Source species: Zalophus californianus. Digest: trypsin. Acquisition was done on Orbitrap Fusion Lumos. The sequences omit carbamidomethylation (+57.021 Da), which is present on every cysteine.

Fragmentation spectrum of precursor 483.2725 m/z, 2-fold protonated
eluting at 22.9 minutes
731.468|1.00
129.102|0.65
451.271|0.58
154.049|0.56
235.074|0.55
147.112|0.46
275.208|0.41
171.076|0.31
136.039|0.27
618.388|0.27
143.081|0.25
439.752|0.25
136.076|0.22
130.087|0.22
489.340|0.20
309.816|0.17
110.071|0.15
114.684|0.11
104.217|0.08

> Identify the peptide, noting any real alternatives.
SM[Oxidation]LETIKK
Confidence: 99%

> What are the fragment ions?
y1 = 147.11 | y2 = 275.21 | y4 = 489.34 | y5 = 618.39 | y6 = 731.47 | y7^2+ = 439.75 | b2 = 235.07 | y1-18 = 129.10 | y1-17 = 130.09 | b2-64 = 171.08 | parent-64^2+ = 451.27